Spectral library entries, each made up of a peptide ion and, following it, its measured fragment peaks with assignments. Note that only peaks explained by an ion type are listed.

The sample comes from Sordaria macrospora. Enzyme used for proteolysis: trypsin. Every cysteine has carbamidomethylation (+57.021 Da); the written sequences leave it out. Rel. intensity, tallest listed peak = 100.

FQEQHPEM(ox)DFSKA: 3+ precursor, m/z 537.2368
201.124; 8.0 "y2-NH3"
218.149; 34.1 "y2"
259.108; 33.9 "b2-NH3"
276.133; 48.0 "b2"
305.182; 17.6 "y3"
377.155; 20.9 "internal EQH-H2O"
395.166; 39.5 "internal EQH"
405.174; 4.7 "b3"
452.251; 21.3 "y4"
539.239; 4.3 "y9(2+)"
636.232; 10.7 "internal PEM(ox)DF"
642.298; 4.5 "a5"
658.782; 6.7 "y11-H2O(2+)"
659.271; 8.7 "y11-NH3(2+)"
670.302; 4.6 "b5"
714.309; 11.7 "y6"
722.810; 10.8 "y12-H2O(2+)"
843.349; 5.2 "y7"
876.405; 59.4 "y8-CH4SO"
940.409; 100.0 "y8"
1077.453; 19.0 "y9"
1141.424; 14.6 "b9-NH3"
1158.464; 4.5 "b9"
Reliability: near certain